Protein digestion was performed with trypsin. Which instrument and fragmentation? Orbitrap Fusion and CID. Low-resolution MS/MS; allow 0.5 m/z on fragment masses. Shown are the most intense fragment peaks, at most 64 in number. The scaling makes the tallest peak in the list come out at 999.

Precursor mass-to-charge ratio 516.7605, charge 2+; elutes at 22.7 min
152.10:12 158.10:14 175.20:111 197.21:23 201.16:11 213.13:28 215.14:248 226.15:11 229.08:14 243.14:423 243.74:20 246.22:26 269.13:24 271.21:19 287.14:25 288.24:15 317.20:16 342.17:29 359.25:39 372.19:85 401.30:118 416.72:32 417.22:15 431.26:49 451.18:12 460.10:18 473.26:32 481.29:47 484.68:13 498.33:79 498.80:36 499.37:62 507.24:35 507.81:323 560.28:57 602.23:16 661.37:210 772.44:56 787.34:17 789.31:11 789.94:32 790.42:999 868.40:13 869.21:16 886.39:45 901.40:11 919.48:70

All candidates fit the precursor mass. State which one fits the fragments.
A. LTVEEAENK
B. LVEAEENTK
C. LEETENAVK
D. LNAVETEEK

C, peptide LEETENAVK.

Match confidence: 0.99
Interpreted peaks: {"a(2)": 215.14, "b(2)": 243.14, "y(2)": 246.22, "y(3)": 317.20, "b(3)": 372.19, "y(4)": 431.26, "b(4)": 473.26, "prec-H2O^2+": 507.81, "y(5)": 560.28, "b(5)": 602.23, "y(6)": 661.37, "y(7)-H2O": 772.44, "b(7)": 787.34, "y(7)": 790.42, "b(8)": 886.39, "y(8)": 919.48}